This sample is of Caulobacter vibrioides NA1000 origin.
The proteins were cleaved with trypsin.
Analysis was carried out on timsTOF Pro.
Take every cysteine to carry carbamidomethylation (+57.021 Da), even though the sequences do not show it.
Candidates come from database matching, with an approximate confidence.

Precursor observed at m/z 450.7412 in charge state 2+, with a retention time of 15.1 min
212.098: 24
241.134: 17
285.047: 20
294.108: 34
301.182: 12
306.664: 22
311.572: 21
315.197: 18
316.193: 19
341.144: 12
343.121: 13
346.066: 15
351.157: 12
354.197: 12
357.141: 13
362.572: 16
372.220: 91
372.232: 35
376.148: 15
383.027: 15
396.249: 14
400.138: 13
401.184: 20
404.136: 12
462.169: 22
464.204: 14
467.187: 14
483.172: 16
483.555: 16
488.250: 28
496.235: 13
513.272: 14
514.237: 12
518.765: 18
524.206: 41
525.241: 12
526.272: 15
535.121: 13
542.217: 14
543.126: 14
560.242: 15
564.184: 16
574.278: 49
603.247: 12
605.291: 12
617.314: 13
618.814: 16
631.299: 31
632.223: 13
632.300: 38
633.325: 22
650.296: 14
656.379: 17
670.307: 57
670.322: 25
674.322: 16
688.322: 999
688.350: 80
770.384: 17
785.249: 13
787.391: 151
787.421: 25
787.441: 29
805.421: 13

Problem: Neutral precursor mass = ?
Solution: It comes to 899.468 Da, via (m/z − 1.00728) × 2.

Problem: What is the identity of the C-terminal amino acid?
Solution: Lysine [K].

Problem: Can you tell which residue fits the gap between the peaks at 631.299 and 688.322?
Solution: Gap: 57.023 | Match: glycine (G) | Residue mass: 57.021

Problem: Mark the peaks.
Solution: 315.197 y3+, 372.220 y4+, 574.278 y6+, 631.299 y7+, 688.322 y8+, 787.391 y9+, 670.307 y8-H2O+, 341.144 internal-DGPA

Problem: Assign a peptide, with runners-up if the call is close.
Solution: LVGGSDGPAK
Confidence in the match: 0.99
Not ruled out: none in contention

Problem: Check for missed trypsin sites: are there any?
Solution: There are none.